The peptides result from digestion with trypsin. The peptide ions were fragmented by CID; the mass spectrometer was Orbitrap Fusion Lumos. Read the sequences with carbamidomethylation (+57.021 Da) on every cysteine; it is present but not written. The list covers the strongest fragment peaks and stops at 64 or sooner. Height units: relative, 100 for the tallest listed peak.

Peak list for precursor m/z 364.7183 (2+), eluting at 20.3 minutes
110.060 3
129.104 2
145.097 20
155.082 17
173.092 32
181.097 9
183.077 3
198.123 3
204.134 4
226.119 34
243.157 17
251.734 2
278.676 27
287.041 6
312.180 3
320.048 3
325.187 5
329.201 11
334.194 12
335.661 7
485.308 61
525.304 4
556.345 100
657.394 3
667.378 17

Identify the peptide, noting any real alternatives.
ATAPAIGK
Probability: 98%

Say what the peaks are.
129.104 = y1-H2O | 145.097 = a2 | 155.082 = b2-H2O | 173.092 = b2 | 204.134 = y2 | 226.119 = b3-H2O | 243.157 = y5++ | 278.676 = y6++ | 329.201 = y7++ | 485.308 = y5 | 525.304 = b6 | 556.345 = y6 | 657.394 = y7

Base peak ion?
The signal at m/z 556.345 corresponds to y6, namely the last 6 residues (APAIGK), charge 1+.

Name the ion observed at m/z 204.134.
Peak at m/z 204.134, assigned y2: the last 2 residues (GK), charge 1+.

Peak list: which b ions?
b2 and b6.